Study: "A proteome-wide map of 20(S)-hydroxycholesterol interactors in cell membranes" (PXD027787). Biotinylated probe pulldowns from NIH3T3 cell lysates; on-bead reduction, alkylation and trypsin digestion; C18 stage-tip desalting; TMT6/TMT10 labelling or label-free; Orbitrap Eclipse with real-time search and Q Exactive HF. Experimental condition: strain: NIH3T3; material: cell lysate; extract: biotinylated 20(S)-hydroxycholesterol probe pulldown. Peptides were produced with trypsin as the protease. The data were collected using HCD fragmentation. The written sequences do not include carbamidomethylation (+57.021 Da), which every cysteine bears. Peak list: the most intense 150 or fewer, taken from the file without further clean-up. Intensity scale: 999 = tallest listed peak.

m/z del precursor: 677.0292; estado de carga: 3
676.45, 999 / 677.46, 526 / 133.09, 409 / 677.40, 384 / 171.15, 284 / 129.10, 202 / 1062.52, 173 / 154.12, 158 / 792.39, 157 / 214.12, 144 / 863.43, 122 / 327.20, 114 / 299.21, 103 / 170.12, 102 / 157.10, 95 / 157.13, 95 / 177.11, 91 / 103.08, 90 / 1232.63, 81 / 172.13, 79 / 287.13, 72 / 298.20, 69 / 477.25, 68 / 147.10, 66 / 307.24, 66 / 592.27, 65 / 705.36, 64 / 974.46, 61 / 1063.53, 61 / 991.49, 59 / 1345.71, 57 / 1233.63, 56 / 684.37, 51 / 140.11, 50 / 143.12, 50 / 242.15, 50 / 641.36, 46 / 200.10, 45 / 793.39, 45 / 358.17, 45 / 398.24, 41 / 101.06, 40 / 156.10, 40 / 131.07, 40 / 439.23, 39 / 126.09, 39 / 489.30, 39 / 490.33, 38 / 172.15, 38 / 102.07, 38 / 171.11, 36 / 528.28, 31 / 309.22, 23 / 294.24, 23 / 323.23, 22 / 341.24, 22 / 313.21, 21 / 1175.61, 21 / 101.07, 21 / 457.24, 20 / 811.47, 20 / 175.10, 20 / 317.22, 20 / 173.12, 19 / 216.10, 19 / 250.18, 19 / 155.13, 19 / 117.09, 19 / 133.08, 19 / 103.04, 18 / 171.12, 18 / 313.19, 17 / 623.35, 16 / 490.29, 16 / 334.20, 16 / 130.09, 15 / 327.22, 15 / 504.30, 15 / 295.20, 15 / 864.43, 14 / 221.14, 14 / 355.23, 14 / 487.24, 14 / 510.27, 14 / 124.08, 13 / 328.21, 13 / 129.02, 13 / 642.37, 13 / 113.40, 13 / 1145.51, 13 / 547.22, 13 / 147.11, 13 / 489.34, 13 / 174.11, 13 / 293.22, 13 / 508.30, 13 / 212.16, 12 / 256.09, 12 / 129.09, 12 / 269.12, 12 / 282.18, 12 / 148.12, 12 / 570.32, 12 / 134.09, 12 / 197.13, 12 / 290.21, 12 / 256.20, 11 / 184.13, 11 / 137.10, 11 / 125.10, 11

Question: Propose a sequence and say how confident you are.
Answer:
- [+43.0058]-IGIASQALGIAQASLDCAVK, probability 90%

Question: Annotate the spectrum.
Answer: {"147.11": "y1", "317.22": "y3", "477.25": "y4", "592.27": "y5", "705.36": "y6", "792.39": "y7", "863.43": "y8", "991.49": "y9", "1062.52": "y10", "1175.61": "y11", "1232.63": "y12", "1345.71": "y13", "157.10": "b1", "214.12": "b2", "327.20": "b3", "398.24": "b4", "684.37": "b7", "130.09": "y1-NH3", "974.46": "y9-NH3", "487.24": "y9-H2O++", "129.10": "a1", "299.21": "a3", "242.15": "int. GIA", "269.12": "int. ASQ-H2O", "287.13": "int. ASQ", "313.19": "int. QAL", "355.23": "int. ALGI", "358.17": "int. ASQA", "101.07": "imm. Q", "328.21": "b3 M+1", "793.39": "y7 M+1", "864.43": "y8 M+1", "1063.53": "y10 M+1", "1233.63": "y12 M+1"}

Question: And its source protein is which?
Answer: Short-chain specific acyl-CoA dehydrogenase, mitochondrial (Acads, Q07417), residues 273 to 292.

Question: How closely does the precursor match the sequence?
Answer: The error is -0.8 ppm, given a calculated m/z of 677.0297.

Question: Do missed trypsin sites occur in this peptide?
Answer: No, none.